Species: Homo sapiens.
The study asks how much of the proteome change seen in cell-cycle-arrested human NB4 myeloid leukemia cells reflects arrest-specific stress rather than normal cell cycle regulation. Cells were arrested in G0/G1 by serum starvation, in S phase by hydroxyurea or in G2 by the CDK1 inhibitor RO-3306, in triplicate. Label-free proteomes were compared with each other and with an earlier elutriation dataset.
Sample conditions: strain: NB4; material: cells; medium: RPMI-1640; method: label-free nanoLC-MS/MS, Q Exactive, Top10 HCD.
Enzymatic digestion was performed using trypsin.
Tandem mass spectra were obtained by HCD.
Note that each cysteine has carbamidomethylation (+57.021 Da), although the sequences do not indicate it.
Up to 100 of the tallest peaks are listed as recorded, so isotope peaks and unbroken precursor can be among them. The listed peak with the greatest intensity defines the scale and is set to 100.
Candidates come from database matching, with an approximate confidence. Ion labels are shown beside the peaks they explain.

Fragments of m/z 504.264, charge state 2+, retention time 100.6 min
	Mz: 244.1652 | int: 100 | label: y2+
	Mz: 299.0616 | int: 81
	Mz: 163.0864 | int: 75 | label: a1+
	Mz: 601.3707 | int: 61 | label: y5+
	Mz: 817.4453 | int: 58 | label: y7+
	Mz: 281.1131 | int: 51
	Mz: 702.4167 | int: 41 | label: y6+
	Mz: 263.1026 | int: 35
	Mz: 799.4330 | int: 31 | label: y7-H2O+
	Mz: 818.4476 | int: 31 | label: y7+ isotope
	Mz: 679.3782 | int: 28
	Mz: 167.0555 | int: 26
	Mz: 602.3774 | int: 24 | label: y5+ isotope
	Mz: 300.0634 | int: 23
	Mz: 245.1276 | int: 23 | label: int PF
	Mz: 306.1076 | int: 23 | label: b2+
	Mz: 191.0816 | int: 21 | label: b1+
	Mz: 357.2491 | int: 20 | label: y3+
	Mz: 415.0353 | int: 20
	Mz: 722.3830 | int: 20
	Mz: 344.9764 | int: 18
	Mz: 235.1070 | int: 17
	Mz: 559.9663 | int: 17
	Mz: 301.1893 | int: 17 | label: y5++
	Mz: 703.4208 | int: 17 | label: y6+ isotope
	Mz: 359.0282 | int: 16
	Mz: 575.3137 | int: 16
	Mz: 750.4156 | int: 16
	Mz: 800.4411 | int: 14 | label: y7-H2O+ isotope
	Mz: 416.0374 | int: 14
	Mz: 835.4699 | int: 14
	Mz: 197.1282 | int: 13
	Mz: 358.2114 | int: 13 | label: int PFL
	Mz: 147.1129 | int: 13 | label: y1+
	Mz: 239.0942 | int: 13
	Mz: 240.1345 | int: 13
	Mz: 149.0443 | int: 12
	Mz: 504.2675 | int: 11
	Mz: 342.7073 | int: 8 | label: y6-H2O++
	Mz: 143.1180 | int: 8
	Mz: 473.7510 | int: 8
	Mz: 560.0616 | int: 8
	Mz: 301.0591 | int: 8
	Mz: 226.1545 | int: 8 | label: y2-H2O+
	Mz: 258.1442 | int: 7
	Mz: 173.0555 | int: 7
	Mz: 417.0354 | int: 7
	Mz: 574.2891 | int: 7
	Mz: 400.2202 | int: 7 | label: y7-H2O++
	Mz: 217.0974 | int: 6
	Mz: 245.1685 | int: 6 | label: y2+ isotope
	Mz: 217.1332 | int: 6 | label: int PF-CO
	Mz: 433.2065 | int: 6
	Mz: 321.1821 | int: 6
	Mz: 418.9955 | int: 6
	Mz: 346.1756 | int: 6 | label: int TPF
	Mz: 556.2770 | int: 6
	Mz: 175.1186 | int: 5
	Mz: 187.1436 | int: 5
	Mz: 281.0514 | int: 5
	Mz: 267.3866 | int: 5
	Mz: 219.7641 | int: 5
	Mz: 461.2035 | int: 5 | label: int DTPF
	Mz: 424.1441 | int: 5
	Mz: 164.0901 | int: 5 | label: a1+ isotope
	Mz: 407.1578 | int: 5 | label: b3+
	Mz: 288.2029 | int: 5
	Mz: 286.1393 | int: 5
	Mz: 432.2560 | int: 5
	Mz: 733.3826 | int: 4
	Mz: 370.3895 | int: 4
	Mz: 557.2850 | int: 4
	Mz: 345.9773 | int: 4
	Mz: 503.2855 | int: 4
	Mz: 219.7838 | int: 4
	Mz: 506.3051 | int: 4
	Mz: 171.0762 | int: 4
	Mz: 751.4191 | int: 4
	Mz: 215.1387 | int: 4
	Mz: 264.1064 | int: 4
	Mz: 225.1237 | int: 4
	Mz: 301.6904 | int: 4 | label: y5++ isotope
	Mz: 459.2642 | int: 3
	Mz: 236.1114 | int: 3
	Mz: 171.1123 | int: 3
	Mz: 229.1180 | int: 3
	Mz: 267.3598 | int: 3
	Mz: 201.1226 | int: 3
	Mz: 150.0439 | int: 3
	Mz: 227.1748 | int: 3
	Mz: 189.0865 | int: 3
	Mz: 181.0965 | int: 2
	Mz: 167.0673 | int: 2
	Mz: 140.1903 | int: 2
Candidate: (+43.01)-FDTPFLPK
Estimated probability: 0.99
Modified residues: carbamylation on the N-terminus
Elemental formula: C49H70N10O13
Calculated monoisotopic mass: 1006.5124 Da
Share of listed intensity explained: 48%
Bonds covered: 6 of 7
Protein: Ribosomal RNA processing protein 1 homolog B (RRP1B, Q14684)
Position in protein: 645-652
Species: Homo sapiens
Measured neutral mass: 1006.513 Da
Residues the ladder does not order: P4-F5